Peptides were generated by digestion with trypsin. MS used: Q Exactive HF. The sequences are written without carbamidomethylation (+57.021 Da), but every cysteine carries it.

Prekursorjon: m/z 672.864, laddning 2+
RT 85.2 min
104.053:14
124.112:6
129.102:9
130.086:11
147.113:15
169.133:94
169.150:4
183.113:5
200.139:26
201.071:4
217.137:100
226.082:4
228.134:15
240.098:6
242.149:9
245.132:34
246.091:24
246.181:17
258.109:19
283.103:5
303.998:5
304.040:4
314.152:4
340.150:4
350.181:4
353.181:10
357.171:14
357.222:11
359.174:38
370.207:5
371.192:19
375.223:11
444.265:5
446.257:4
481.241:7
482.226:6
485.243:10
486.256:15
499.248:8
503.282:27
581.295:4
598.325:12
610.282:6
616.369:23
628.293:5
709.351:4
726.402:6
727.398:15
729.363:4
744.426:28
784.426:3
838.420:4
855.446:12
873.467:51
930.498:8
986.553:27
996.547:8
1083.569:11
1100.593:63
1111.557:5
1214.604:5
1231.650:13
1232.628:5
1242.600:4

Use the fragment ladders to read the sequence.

The precursor at m/z 672.864 with charge 2+ has a neutral mass of 1343.713 Da.

The y series is read from the C-terminus and starts from water plus a proton (19.018):
y1 147.113: +128.095 = K
y2 246.181: +99.068 = V
y3 375.223: +129.042 = E
y4 503.282: +128.059 = Q
y5 616.369: +113.087 = L/I
y6 744.426: +128.057 = Q
y7 873.467: +129.041 = E
y8 986.553: +113.086 = L/I
y9 1100.593: +114.040 = N
Beyond the last y ion, up to the whole peptide (MH+): 244.13 = tentatively F + P, or L/I + M, order unknown

b series, N-terminal end first, starting from the mass of a proton (1.007):
b2 245.132: +244.125 = tentatively F + P, or L/I + M, order unknown
b3 359.174: +114.042 = N
b ion 729.363: +370.189 = a stretch of undetermined residues

Sequence with mass gaps: {244.125}NLEQLQEVK. L stands for leucine or isoleucine, which have the same mass.

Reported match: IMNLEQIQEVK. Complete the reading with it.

The gap of 244.125 is IM, calculated 244.125.
Whole peptide: calculated 1343.712 Da, measured 1343.713.

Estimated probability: 99%
Peak identities: 147.11 [y_1] | 246.18 [y_2] | 375.22 [y_3] | 503.28 [y_4] | 616.37 [y_5] | 744.43 [y_6] | 873.47 [y_7] | 986.55 [y_8] | 1100.59 [y_9] | 245.13 [b_2] | 359.17 [b_3] | 729.36 [b_6] | 129.10 [y_1-H2O] | 130.09 [y_1-NH3] | 486.26 [y_4-NH3] | 727.40 [y_6-NH3] | 1083.57 [y_9-NH3] | 1214.60 [y_10-NH3] | 217.14 [a_2] | 200.14 [int(NL-CO)] | 228.13 [int(NL)] | 240.10 [int(EQ-H2O)] | 242.15 [int(QI)] | 246.09 [int(MN)] | 258.11 [int(EQ)] | 353.18 [int(LEQ-H2O)] | 370.21 [int(QIQ)] | 371.19 [int(LEQ)] | 499.25 [int(EQIQ)] | 104.05 [imm. M]